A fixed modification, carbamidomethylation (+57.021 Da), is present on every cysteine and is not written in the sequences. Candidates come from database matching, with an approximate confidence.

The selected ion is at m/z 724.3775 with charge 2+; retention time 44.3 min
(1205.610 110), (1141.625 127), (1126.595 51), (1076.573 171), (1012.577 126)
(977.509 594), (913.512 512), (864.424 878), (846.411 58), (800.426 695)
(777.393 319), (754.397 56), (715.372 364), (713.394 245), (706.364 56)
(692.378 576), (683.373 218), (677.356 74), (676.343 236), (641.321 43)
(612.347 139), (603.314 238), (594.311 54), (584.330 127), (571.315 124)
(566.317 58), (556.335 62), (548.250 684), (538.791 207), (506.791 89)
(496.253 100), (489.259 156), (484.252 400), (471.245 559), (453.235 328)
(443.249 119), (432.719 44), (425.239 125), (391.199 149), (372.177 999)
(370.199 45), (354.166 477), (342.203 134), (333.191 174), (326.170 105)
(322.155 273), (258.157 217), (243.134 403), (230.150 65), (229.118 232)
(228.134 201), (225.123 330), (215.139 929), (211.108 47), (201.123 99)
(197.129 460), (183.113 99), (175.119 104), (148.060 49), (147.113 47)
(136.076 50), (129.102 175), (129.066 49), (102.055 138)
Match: EIEVLSTKPEM[Oxidation]R
Match confidence: 99%
Bond coverage: 9 of 11
Matched peaks: 102.055 (a(1)), 175.119 (y(1)), 183.113 (int. LS-18), 201.123 (int. LS), 211.108 (int. EV-18), 215.139 (a(2)), 225.123 (b(2)-18), 229.118 (int. EV), 230.150 (int. TK), 243.134 (b(2)), 258.157 (y(2)-64), 322.155 (y(2)), 342.203 (int. IEV), 354.166 (b(3)-18), 372.177 (b(3)), 432.719 (y(7)(2+)), 443.249 (a(4)), 453.235 (b(4)-18), 471.245 (b(4)), 484.252 (y(4)-64), 489.259 (y(8)(2+)), 506.791 (y(9)-64(2+)), 538.791 (y(9)(2+)), 548.250 (y(4)), 556.335 (a(5)), 566.317 (b(5)-18), 571.315 (y(10)-64(2+)), 584.330 (b(5)), 594.311 (y(10)-18(2+)), 603.314 (y(10)(2+)), 612.347 (y(5)-64), 676.343 (y(5)), 692.378 (precursor-64(2+)), 713.394 (y(6)-64), 715.372 (precursor-18(2+)), 754.397 (b(7)-18), 777.393 (y(6)), 800.426 (y(7)-64), 846.411 (y(7)-18), 864.424 (y(7)), 913.512 (y(8)-64), 977.509 (y(8)), 1012.577 (y(9)-64), 1076.573 (y(9)), 1126.595 (b(10)), 1141.625 (y(10)-64), 1205.610 (y(10))

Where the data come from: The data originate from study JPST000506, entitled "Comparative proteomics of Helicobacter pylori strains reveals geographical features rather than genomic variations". Digested with trypsin.